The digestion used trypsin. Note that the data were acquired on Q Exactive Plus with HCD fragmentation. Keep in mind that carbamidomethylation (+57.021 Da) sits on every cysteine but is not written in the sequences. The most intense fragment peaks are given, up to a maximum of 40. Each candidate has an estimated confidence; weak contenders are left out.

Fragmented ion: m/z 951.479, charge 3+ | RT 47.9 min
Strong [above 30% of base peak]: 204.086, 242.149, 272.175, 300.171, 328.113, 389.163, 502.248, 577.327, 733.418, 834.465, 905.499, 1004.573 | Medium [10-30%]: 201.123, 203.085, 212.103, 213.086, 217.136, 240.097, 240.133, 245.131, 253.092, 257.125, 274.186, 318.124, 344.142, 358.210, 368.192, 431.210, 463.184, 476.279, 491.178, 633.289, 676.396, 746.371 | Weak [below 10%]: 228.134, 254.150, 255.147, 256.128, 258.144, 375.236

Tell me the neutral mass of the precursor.
The m/z less the proton mass (1.00728), all multiplied by 3, is 2851.415 Da.

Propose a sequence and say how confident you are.
AMWLMLQQEKPDDYVVATGVTTTVR (confidence 99%)

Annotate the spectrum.
VT internal 201.123; b(2) 203.085; PD internal 213.086; LM-CO internal 217.136; EK-H2O internal 240.133; LQ internal 242.149; LM internal 245.131; QQ internal 257.125; EK internal 258.144; WL-CO internal 272.175; y(2) 274.186; WL internal 300.171; MW internal 318.124; PDD internal 328.113; y(3)-NH3 358.210; y(3) 375.236; b(3) 389.163; MWL internal 431.210; y(4) 476.279; PDDY internal 491.178; b(4) 502.248; y(5) 577.327; b(5) 633.289; y(6) 676.396; y(7) 733.418; b(6) 746.371; y(8) 834.465; y(9) 905.499; y(10) 1004.573

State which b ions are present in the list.
b2, b3, b4, b5 and b6.

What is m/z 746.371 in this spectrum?
The ion observed at m/z 746.371 is b(6). It represents the first 6 residues (AMWLML), charge 1+.